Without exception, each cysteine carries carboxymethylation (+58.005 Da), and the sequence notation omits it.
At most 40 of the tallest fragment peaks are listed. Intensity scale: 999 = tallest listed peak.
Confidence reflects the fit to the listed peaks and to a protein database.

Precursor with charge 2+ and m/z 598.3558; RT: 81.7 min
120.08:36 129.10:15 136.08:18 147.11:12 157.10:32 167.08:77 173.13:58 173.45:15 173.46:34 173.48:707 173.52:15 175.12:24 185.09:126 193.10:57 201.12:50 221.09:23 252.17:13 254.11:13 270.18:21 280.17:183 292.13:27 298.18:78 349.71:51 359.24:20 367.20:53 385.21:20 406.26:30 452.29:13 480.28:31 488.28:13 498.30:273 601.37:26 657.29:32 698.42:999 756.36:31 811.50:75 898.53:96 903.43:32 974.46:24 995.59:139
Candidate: LSPSIPLEALR (very high, 99%)
Mods: none
Formula: C54H94N14O16
Precursor error: -0.1 ppm
Matched intensity: 61%
Cleavages seen: 8 of 10
Precursor neutral mass: 1194.697 Da
Order taken from the database: L1-S2, A9-L10
Explained peaks: 157.10: internal SP-CO | 167.08: internal SP-H2O | 173.13: a2 | 175.12: y1 | 185.09: internal SP | 201.12: b2 | 270.18: a3 | 280.17: b3-H2O | 298.18: b3 | 349.71: y6++ | 359.24: y3 | 367.20: b4-H2O | 385.21: b4 | 406.26: y7++ | 480.28: b5-H2O | 488.28: y4 | 601.37: y5 | 698.42: y6 | 811.50: y7 | 898.53: y8 | 995.59: y9

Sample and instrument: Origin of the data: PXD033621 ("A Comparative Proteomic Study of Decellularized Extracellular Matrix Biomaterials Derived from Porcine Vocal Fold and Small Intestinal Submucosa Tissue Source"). Organism: Sus scrofa. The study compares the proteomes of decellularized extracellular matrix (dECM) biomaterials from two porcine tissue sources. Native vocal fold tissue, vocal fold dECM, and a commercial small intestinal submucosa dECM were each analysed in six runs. The sample: material: vocal fold; treatment: decellularized. Digestion protease: trypsin. The mass spectrometer used for acquisition was Orbitrap Fusion.